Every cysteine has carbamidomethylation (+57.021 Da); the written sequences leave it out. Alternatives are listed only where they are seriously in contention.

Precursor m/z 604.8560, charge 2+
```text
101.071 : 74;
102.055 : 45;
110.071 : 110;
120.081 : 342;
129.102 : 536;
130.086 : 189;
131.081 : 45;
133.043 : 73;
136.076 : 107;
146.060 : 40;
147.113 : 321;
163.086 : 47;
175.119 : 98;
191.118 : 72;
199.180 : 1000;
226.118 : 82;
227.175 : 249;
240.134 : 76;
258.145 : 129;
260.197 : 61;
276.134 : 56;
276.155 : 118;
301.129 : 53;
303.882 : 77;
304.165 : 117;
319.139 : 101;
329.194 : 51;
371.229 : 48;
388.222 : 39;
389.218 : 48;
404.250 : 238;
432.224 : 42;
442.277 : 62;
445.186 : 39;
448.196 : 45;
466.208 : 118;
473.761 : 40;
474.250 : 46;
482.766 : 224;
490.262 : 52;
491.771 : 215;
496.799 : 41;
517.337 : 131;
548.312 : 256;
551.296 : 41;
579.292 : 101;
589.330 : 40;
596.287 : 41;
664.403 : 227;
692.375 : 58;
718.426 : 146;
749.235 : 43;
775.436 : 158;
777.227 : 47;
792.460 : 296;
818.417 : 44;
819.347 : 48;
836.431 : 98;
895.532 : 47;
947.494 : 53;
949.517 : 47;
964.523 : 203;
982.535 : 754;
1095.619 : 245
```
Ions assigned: 147.113 -> y1 +K | 276.155 -> y2 +E | 404.250 -> y3 +K | 517.337 -> y4 +I | 664.403 -> y5 +F | 792.460 -> y6 +Q | 982.535 -> y7 +W(+3.99) | 491.771 -> y7++ | 1095.619 -> y8 +I | 548.312 -> y8++ | 227.175 -> b2 +II | 692.375 -> b5 +W(+3.99)QF | 129.102 -> y1-H2O | 130.086 -> y1-NH3 | 258.145 -> y2-H2O | 775.436 -> y6-NH3 | 388.222 -> y6-NH3++ | 964.523 -> y7-H2O | 482.766 -> y7-H2O++ | 199.180 -> a2 | 276.134 -> int. QF | 304.165 -> int. IW(+3.99) | 319.139 -> int. W(+3.99)Q | 371.229 -> int. IKE | 389.218 -> int. QFI | 432.224 -> int. IW(+3.99)Q | 466.208 -> int. W(+3.99)QF | 579.292 -> int. IW(+3.99)QF | 101.071 -> imm(Q) | 102.055 -> imm(E) | 120.081 -> imm(F)
Potential peptides: {"IIW(+3.99)QFIKEK": "high, 90%"}
Modified residues: oxidation to kynurenine on W3; Theoretical neutral mass: 1207.6965 Da; Error: +0.8 ppm; Bonds covered: 8 of 8; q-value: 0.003; Protein match: Isocitrate dehydrogenase [NADP], mitochondrial (IDH2, P48735); Location: 61-69; Measured neutral mass: 1207.697 Da

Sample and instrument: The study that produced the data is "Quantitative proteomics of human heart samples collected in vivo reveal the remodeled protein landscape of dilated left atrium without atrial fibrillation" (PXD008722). Organism(s): Homo sapiens. For digestion, trypsin was used. Spectra from Q Exactive, fragmentation method HCD.